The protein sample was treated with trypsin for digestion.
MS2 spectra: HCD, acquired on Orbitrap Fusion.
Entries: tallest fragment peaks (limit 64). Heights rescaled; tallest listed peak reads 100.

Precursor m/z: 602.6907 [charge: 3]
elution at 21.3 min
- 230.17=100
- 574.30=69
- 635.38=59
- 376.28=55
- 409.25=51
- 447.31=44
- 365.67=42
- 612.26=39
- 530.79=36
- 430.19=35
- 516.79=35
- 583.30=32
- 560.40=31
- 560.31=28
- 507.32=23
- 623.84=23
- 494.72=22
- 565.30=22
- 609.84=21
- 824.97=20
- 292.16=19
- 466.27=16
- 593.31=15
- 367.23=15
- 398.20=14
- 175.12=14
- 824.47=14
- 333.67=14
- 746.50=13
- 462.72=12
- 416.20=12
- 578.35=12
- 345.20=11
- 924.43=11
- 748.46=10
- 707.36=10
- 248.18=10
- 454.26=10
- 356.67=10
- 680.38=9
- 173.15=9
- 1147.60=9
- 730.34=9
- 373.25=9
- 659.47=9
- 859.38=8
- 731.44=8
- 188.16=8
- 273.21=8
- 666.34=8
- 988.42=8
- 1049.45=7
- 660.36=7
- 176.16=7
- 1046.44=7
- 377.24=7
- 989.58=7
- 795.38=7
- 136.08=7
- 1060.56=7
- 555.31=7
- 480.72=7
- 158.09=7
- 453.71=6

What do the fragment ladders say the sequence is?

Precursor m/z 602.6907, charge 3+, neutral mass 1805.050 Da.

y ladder, starting at 19.018 for water plus a proton, read from the C-terminus:
y1 376.28: +357.26 = K(+229.16)
y2 447.31: +71.03 = A
y3 560.40: +113.09 = L/I
y4 659.47: +99.07 = V
y5 746.50: +87.03 = S
y7 989.58: +243.08 = a gap consistent with D + Q, or E + N
The gap from the last y ion to the whole peptide (MH+) is 816.48, which corresponds to residues not identified by this step

The b ions, taken from the N-terminus, build up from a proton (1.007):
b1 345.20: +344.19 = D with the terminal +229.16
b? 1060.56: +715.36 = residues not identified by this step
b? 1147.60: +87.04 = S

Joining the ladders at b 345.20 and y 989.58: 472.28 = a gap consistent with D + K(+229.16)

These singly charged ions give only part of the sequence: (+229.16)-D(472.28 Da)(243.08 Da)SVLAK(+229.16). Any L could be I.

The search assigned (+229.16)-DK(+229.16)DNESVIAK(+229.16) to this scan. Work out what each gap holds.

- K(+229.16)D: calculated 472.285, observed 472.28
- NE: calculated 243.086, observed 243.08
The peptide's calculated mass is 1805.050 Da.

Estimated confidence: very high
Assignments: 230.17 (cleaved tag); 345.20 (b1); 376.28 (y1); 409.25 (b3++); 430.19 (int NESV); 447.31 (y2); 466.27 (b4++); 530.79 (b5++); 560.40 (y3); 565.30 (b6-H2O++); 574.30 (b6++); 623.84 (b7++); 659.47 (y4); 680.38 (b8++); 731.44 (y9++); 746.50 (y5); 989.58 (y7); 1060.56 (b5); 1147.60 (b6)
Another precursor seems to contribute: (+229.16)-HSEM(+15.99)EEAIGAMK(+229.16)/3 at m/z 602.98, with 454.26 (b2); 507.32 (y2); 578.35 (y3); 583.30 (b3); 635.38 (y4); 730.34 (b4); 748.46 (y5); 859.38 (b5); 988.42 (b6)